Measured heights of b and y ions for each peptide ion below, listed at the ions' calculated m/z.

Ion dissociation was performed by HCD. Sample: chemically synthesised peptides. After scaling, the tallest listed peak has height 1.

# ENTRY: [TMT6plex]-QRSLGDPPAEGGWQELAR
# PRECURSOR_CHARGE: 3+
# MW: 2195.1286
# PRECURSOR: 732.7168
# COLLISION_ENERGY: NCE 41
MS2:
	175.119 | 0.11 "y1"
	246.156 | 0.02 "y2"
	257.669 | 0.06 "b2^2"
	301.185 | 0.03 "b3^2"
	357.727 | 0.01 "b4^2"
	358.229 | 0.04 "b1"
	359.240 | 0.07 "y3"
	386.237 | 0.06 "b5^2"
	443.751 | 1.00 "b6^2"
	488.283 | 0.03 "y4"
	492.277 | 0.07 "b7^2"
	540.804 | 0.03 "b8^2"
	616.341 | 0.03 "y5"
	697.865 | 0.02 "b12^2"
	771.467 | 0.03 "b5"
	859.442 | 0.02 "y7"
	886.494 | 0.13 "b6"
	916.464 | 0.09 "y8"
	1045.506 | 0.04 "y9"
	1116.543 | 0.05 "y10"
	1213.596 | 0.04 "y11"
	1310.649 | 0.14 "y12"
//

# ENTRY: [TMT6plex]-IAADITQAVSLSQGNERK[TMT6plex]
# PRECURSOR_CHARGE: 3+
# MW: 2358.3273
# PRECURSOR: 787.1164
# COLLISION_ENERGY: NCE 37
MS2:
	266.692 | 0.21 "y2^2"
	343.254 | 0.58 "b1"
	376.276 | 0.32 "y1"
	414.291 | 0.32 "b2"
	480.775 | 0.05 "y6^2"
	485.328 | 0.16 "b3"
	524.291 | 0.11 "y7^2"
	532.377 | 0.05 "y2"
	580.833 | 0.05 "y8^2"
	600.355 | 1.00 "b4"
	624.349 | 0.16 "y9^2"
	673.883 | 0.11 "y10^2"
	709.402 | 0.11 "y11^2"
	713.440 | 0.47 "b5"
	773.431 | 0.16 "y12^2"
	814.487 | 0.21 "b6"
	823.955 | 0.21 "y13^2"
	832.484 | 0.11 "y5"
	880.497 | 0.26 "y14^2"
	938.010 | 0.11 "y15^2"
	942.546 | 0.16 "b7"
	960.542 | 0.05 "y6"
	973.529 | 0.11 "y16^2"
	1009.047 | 0.32 "y17^2"
	1013.583 | 0.21 "b8"
	1047.574 | 0.21 "y7"
	1112.651 | 0.05 "b9"
	1160.658 | 0.11 "y8"
	1247.691 | 0.26 "y9"
	1346.759 | 0.11 "y10"
	1417.796 | 0.11 "y11"
//

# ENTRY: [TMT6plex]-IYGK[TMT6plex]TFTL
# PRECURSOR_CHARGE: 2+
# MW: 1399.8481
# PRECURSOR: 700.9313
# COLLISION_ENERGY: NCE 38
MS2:
	233.150 | 0.07 "y2"
	343.254 | 1.00 "b1"
	460.802 | 0.26 "b4^2"
	506.318 | 0.37 "b2"
	511.326 | 0.42 "b5^2"
	529.808 | 0.02 "y7^2"
	563.339 | 0.15 "b3"
	584.860 | 0.65 "b6^2"
	635.384 | 0.45 "b7^2"
	838.524 | 0.10 "y5"
	895.545 | 0.32 "y6"
	920.597 | 0.02 "b4"
	1058.608 | 0.66 "y7"
//

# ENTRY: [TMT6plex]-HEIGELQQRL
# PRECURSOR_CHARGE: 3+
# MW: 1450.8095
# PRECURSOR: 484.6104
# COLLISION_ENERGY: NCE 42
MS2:
	132.102 | 0.04 "y1"
	184.118 | 0.16 "b1^2"
	248.639 | 0.22 "b2^2"
	288.203 | 0.06 "y2"
	305.182 | 0.04 "b3^2"
	333.692 | 0.09 "b4^2"
	367.229 | 1.00 "b1"
	416.262 | 0.18 "y3"
	496.272 | 0.97 "b2"
	544.320 | 0.42 "y4"
	609.356 | 0.08 "b3"
	657.404 | 0.23 "y5"
	666.377 | 0.17 "b4"
	786.447 | 0.05 "y6"
	795.420 | 0.13 "b5"
	843.468 | 0.29 "y7"
//

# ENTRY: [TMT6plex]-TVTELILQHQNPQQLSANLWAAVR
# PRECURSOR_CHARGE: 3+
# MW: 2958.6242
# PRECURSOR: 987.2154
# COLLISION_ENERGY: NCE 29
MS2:
	175.119 | 0.02 "y1"
	331.218 | 0.01 "b1"
	416.262 | 0.01 "y4"
	430.286 | 0.01 "b2"
	602.341 | 0.01 "y5"
	632.877 | 0.03 "b9^2"
	660.377 | 0.03 "b4"
	696.906 | 0.08 "b10^2"
	753.927 | 0.09 "b11^2"
	773.461 | 0.06 "b5"
	829.468 | 0.01 "y7"
	866.483 | 0.01 "b13^2"
	886.545 | 0.07 "b6"
	900.505 | 0.01 "y8"
	916.979 | 0.02 "y16^2"
	930.512 | 0.02 "b14^2"
	987.537 | 1.00 "y9"
	999.629 | 0.05 "b7"
	1100.621 | 0.03 "y10"
	1127.687 | 0.06 "b8"
	1228.680 | 0.03 "y11"
	1264.746 | 0.01 "b9"
	1356.738 | 0.01 "y12"
	1453.791 | 0.11 "y13"
	1506.848 | 0.01 "b11"
	1567.834 | 0.05 "y14"
	1695.893 | 0.02 "y15"
//

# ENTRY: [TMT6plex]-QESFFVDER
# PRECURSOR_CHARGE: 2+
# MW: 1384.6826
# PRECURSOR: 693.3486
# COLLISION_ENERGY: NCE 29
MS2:
	175.119 | 0.14 "y1"
	304.162 | 1.00 "y2"
	358.229 | 0.07 "b1"
	419.188 | 0.01 "y3"
	487.271 | 0.08 "b2"
	574.303 | 0.03 "b3"
	721.372 | 0.07 "b4"
	868.440 | 0.11 "b5"
	899.426 | 0.06 "y7"
	967.509 | 0.10 "b6"
	1028.468 | 0.06 "y8"
	1082.536 | 0.87 "b7"
	1211.578 | 0.09 "b8"
//

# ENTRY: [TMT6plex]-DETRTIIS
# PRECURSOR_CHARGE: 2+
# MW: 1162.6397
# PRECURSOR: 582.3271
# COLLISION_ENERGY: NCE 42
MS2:
	219.134 | 0.31 "y2"
	345.197 | 1.00 "b1"
	366.198 | 0.99 "b4^2"
	416.722 | 0.78 "b5^2"
	473.264 | 0.79 "b6^2"
	474.240 | 0.76 "b2"
	529.806 | 0.22 "b7^2"
	575.287 | 0.49 "b3"
	690.414 | 0.59 "y6"
	819.457 | 0.50 "y7"
//

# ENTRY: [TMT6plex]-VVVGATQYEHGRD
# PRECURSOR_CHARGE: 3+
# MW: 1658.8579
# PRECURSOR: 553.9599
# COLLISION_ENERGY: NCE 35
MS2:
	134.045 | 0.05 "y1"
	242.617 | 0.22 "y4^2"
	290.146 | 0.05 "y2"
	307.138 | 0.05 "y5^2"
	329.239 | 0.21 "b1"
	347.167 | 0.32 "y3"
	388.670 | 0.15 "y6^2"
	428.307 | 0.53 "b2"
	452.699 | 0.04 "y7^2"
	484.226 | 0.67 "y4"
	503.223 | 0.12 "y8^2"
	527.375 | 0.49 "b3"
	584.397 | 1.00 "b4"
	613.269 | 0.55 "y5"
	655.434 | 0.91 "b5"
	756.482 | 0.24 "b6"
	776.332 | 0.69 "y6"
	884.540 | 0.16 "b7"
	904.391 | 0.18 "y7"
	1005.438 | 0.05 "y8"
	1133.497 | 0.05 "y10"
	1176.646 | 0.03 "b9"
//

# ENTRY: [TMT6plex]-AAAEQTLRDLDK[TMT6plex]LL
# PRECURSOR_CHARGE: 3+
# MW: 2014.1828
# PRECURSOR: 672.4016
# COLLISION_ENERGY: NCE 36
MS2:
	301.207 | 0.17 "b1"
	372.244 | 0.13 "b2"
	443.282 | 0.14 "b3"
	473.295 | 0.05 "y6^2"
	535.811 | 0.10 "b8^2"
	551.345 | 0.06 "y7^2"
	572.324 | 0.38 "b4"
	593.325 | 0.33 "b9^2"
	602.444 | 0.60 "y3"
	649.867 | 0.04 "b10^2"
	700.383 | 0.20 "b5"
	707.380 | 1.00 "b11^2"
	717.471 | 0.20 "y4"
	722.440 | 0.20 "y10^2"
	801.430 | 0.19 "b6"
	822.480 | 0.07 "y12^2"
	830.555 | 0.14 "y5"
	857.999 | 0.12 "y13^2"
	914.514 | 0.08 "b7"
	945.582 | 0.21 "y6"
//